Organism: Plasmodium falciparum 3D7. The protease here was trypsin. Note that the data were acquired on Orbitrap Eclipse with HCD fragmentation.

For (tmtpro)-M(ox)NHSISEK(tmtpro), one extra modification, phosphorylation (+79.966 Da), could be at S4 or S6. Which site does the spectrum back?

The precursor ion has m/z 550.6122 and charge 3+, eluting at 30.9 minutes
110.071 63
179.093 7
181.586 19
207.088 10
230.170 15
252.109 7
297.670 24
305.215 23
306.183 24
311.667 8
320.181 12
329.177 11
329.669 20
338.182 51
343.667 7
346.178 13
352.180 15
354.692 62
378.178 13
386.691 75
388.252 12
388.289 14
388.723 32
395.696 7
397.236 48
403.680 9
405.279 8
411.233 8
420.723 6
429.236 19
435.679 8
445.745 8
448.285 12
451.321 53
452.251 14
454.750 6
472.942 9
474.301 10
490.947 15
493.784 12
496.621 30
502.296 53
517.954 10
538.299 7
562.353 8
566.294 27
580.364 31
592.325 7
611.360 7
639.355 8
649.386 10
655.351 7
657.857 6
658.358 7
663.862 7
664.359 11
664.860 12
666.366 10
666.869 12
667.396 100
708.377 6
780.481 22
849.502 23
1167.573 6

Localization to S4 is in line with b4(2+) at 435.679, y3 at 667.396 and y4 at 780.481; localization to S6 is not. Result: site S4, (tmtpro)-M(ox)NHS(ph)ISEK(tmtpro).

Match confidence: secure
Matched peaks: y1 451.321, y2 580.364, y3 667.396, y4 780.481, b1 452.251, b2 566.294, b3(2+) 352.180, b4(2+) 435.679, y2-H2O 562.353, y3-H2O 649.386, y5-H3PO4 849.502, y6-H3PO4(2+) 493.784, b2-CH4SO 502.296, b3-CH4SO 639.355, b3-NH3(2+) 343.667, b4-H3PO4(2+) 386.691, a2 538.299, precursor-H3PO4(3+) 517.954, immonium H 110.071, intact tag 305.215